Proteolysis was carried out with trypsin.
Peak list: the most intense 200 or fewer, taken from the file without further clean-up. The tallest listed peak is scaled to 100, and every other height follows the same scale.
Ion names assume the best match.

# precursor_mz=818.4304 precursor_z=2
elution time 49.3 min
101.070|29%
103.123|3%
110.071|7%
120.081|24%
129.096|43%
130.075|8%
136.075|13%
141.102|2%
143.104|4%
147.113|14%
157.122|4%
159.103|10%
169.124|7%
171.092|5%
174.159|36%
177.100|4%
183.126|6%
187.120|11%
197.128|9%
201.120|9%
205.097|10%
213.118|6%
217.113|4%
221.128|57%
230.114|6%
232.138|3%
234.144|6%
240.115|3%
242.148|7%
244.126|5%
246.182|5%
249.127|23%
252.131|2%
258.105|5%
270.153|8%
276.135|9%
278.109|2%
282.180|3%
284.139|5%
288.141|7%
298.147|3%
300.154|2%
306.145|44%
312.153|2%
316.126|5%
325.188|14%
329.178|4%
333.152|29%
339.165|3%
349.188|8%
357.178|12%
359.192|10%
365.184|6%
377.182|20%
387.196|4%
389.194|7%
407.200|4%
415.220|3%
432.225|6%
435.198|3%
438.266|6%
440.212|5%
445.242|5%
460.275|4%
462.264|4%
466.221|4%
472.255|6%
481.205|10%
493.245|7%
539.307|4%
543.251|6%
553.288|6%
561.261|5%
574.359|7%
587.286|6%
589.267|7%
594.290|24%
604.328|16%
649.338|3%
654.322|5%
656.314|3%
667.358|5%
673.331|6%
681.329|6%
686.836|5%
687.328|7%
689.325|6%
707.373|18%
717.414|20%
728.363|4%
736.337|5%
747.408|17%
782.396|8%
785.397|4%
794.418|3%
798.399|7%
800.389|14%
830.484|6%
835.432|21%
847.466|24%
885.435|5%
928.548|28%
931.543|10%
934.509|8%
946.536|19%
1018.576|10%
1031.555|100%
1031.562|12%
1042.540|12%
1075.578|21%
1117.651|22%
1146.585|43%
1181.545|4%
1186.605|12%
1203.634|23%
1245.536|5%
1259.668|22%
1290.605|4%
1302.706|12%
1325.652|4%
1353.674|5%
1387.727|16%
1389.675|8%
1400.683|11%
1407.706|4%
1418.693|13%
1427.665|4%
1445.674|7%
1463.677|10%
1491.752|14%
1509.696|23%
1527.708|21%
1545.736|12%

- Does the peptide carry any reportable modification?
  No, there is none to report.

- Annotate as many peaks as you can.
  147.113 → y1 +K
234.144 → y2 +S
365.184 → y3 +M
493.245 → y4 +Q
594.290 → y5 +T
707.373 → y6 +I
835.432 → y7 +Q
934.509 → y8 +V
1031.555 → y9 +P
1146.585 → y10 +D
1259.668 → y11 +L
1387.727 → y13 +GA
249.127 → b2 +TF
306.145 → b3 +G
377.182 → b4 +A
472.255 → b5-H2O
587.286 → b6-H2O
221.128 → a2
349.188 → a4
242.148 → int. GAL
276.135 → int. FGA
300.154 → int. ALD
312.153 → int. DPV
325.188 → int. PVQ
357.178 → int. GALD
440.212 → int. DPVQ
101.070 → immonium Q
120.081 → immonium F

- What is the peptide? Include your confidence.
  TFGALDPVQITQMSK
ID confidence: highly likely

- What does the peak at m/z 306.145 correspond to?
  That's b3 at m/z 306.145, in other words the first 3 residues (TFG), charge 1+.